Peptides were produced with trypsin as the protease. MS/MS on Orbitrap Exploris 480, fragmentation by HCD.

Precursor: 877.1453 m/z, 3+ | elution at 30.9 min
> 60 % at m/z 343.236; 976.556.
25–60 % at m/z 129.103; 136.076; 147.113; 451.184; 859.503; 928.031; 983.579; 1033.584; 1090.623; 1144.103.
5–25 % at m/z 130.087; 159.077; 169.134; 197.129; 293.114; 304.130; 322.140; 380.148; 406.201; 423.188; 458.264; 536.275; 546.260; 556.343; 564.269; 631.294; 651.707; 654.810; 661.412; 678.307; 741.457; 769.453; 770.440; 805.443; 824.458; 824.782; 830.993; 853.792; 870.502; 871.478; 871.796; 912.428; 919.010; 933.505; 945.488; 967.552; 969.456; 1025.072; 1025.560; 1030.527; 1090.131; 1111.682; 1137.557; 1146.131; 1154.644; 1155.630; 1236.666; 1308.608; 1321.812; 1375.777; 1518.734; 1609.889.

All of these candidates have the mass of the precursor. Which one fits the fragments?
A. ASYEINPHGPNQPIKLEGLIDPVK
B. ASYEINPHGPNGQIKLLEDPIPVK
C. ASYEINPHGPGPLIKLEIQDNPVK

Candidate A: ASYEINPHGPNQPIKLEGLIDPVK. Counting the matched b and y ions gives 28 for A, 17 for B and 17 for C.

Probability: 0.99
Fragment annotation:
147.11	y(1)+
343.24	y(3)+
458.26	y(4)+
741.46	y(7)+
870.50	y(8)+
983.58	y(9)+
1111.68	y(10)+
556.34	y(10)++
1321.81	y(12)+
661.41	y(12)++
830.99	y(15)++
859.50	y(16)++
928.03	y(17)++
976.56	y(18)++
1033.58	y(19)++
1090.13	y(20)++
1154.64	y(21)++
824.46	y(22)+++
159.08	b(2)+
322.14	b(3)+
451.18	b(4)+
564.27	b(5)+
678.31	b(6)+
912.43	b(8)+
969.46	b(9)+
1308.61	b(12)+
654.81	b(12)++
1518.73	b(14)+
1144.10	b(21)++
129.10	y(1)-H2O+
130.09	y(1)-NH3+
967.55	y(18)-H2O++
1025.07	y(19)-NH3++
1146.13	y(21)-NH3++
304.13	b(3)-H2O+
546.26	b(5)-H2O+
423.19	a(4)+
536.28	a(5)+
871.48	prec-NH3+++
169.13	PV-CO internal
197.13	PV internal
293.11	YE internal
380.15	SYE internal
406.20	YEI internal
631.29	PHGPNQ internal
136.08	Imm-Y
1090.62	y(20)++ iso1